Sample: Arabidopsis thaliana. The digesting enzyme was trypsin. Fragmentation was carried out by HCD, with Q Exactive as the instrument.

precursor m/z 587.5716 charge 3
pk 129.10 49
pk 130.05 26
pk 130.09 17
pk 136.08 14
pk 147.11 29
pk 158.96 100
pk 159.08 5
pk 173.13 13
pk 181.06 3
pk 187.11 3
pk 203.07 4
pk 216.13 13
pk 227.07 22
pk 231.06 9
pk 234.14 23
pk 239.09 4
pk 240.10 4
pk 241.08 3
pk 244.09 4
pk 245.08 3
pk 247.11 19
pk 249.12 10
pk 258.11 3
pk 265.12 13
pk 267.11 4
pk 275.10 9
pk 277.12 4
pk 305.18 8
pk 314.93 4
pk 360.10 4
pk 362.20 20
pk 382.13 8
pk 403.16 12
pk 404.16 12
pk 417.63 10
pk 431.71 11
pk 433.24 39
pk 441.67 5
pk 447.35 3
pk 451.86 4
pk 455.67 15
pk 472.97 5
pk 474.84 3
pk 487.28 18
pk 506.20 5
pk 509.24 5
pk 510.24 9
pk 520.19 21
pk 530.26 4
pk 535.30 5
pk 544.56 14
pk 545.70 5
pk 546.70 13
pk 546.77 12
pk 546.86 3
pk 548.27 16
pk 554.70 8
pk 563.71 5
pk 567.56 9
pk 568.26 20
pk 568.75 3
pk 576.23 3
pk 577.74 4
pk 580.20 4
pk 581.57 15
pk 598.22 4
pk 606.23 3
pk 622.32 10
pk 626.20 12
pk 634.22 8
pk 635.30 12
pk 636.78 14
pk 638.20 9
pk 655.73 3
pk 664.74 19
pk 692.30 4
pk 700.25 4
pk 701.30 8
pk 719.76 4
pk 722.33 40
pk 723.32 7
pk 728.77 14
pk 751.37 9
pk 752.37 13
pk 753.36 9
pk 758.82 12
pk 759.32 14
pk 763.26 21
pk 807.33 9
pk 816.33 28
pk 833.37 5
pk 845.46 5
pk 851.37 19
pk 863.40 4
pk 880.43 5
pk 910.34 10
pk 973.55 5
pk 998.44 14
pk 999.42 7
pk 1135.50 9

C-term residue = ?
K = lysine.

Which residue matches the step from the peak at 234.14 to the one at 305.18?
Here the gap is 71.04, a match for alanine (A) with its residue mass of 71.04.

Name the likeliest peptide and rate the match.
- [Acetyl]-SDDEHHFESSDAGASK, very high

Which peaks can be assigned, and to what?
147.11 y1 | 234.14 y2 | 305.18 y3 | 362.20 y4 | 433.24 y5 | 548.27 y6 | 635.30 y7 | 722.33 y8 | 851.37 y9 | 998.44 y10 | 1135.50 y11 | 568.26 y11++ | 636.78 y12++ | 701.30 y13++ | 758.82 y14++ | 816.33 y15++ | 544.56 y15+++ | 130.05 b1 | 245.08 b2 | 360.10 b3 | 626.20 b5 | 763.26 b6 | 382.13 b6++ | 910.34 b7 | 455.67 b7++ | 520.19 b8++ | 563.71 b9++ | 664.74 b11++ | 700.25 b12++ | 728.77 b13++ | 129.10 y1-H2O | 130.09 y1-NH3 | 216.13 y2-H2O | 530.26 y6-H2O | 833.37 y9-H2O | 692.30 y13-H2O++ | 807.33 y15-H2O++ | 227.07 b2-H2O | 554.70 b9-H2O++ | 598.22 b10-H2O++ | 655.73 b11-H2O++ | 719.76 b13-H2O++ | 581.57 precursor-H2O+++ | 159.08 int. AS | 203.07 int. SD | 231.06 int. DD | 244.09 int. DAG | 249.12 int. FE-CO | 267.11 int. EH | 277.12 int. FE | 404.16 int. EHH | 759.32 y14++ 13C